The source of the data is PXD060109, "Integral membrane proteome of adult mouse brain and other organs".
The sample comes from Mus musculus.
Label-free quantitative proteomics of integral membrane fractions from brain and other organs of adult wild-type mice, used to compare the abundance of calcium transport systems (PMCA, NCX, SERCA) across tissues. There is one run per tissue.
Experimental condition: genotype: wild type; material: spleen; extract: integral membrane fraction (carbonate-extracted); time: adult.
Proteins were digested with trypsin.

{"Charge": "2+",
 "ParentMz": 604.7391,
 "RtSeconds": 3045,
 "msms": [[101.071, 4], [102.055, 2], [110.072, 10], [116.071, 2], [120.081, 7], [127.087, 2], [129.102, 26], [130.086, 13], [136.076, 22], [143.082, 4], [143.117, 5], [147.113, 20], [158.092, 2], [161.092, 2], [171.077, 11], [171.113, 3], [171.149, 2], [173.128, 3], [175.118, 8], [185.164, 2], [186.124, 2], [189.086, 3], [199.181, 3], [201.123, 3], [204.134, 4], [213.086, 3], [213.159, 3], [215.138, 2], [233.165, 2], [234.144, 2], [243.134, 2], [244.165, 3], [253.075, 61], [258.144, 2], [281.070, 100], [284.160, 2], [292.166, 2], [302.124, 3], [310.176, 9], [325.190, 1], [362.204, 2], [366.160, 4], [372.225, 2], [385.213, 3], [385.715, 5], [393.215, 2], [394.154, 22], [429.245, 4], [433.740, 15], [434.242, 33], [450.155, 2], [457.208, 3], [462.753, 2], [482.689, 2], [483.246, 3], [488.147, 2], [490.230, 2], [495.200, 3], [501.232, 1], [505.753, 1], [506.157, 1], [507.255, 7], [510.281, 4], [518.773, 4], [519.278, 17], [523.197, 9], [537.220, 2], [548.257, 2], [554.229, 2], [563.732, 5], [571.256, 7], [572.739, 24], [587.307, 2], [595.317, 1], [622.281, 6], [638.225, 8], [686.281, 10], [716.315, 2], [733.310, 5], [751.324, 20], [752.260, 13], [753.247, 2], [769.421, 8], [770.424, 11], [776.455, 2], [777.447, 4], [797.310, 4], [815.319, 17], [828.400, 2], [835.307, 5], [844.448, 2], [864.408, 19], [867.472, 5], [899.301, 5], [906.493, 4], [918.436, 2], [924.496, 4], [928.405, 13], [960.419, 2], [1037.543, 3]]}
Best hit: C[Pyro-carbamidomethyl]HLEDNM[Oxidation]YK (75%)
Peak annotations:
y1	147.113
y2	310.176
y3	457.208
y4	571.256
y5	686.281
y6	815.319
y7	928.405
b2	281.070
b3	394.154
b4	523.197
b5	638.225
b6	752.260
b7	899.301
b7++	450.155
y1-H2O	129.102
y1-NH3	130.086
y2-H2O	292.166
y3-CH4SO	393.215
y4-CH4SO	507.255
y4-NH3	554.229
y5-CH4SO	622.281
y6-CH4SO	751.324
y6-H2O	797.310
y7-CH4SO	864.408
b7-CH4SO	835.307
a2	253.075
a3	366.160
a4	495.200
precursor-CH4SO++	572.739
int(LE-CO)	215.138
int(LE)	243.134
int(EDNM[Oxidation])	506.157
immonium E	102.055
immonium H	110.072
immonium Y	136.076